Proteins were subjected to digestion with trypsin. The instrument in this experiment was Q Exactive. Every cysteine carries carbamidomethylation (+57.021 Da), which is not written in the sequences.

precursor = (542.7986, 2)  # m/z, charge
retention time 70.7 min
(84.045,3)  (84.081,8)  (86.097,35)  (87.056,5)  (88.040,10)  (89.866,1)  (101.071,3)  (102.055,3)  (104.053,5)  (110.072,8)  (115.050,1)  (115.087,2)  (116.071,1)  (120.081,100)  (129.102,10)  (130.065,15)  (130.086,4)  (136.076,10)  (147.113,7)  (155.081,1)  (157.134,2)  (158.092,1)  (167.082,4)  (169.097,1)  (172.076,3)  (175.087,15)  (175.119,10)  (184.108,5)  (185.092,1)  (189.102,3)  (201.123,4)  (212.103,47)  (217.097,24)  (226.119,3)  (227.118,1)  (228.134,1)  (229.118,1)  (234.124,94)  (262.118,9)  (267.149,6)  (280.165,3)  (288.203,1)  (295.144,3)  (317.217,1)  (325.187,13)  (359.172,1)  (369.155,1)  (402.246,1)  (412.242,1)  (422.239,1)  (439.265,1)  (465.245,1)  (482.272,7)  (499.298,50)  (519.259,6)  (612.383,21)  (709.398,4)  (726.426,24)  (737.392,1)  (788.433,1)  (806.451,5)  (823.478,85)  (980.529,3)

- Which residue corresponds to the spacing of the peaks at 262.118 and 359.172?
  A gap of 97.054 fits proline (P), residue mass 97.053.

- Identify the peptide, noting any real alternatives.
  1. NFPNLPNLR (99%)

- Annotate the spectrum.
  175.119 (y1) | 288.203 (y2) | 402.246 (y3) | 499.298 (y4) | 612.383 (y5) | 726.426 (y6) | 823.478 (y7) | 412.242 (y7++) | 262.118 (b2) | 359.172 (b3) | 158.092 (y1-NH3) | 482.272 (y4-NH3) | 709.398 (y6-NH3) | 806.451 (y7-NH3) | 87.056 (a1) | 234.124 (a2) | 184.108 (internal PN-CO) | 212.103 (internal PN) | 228.134 (internal NL) | 325.187 (internal PNL) | 422.239 (internal PNLP) | 86.097 (imm(L/I)) | 120.081 (imm(F))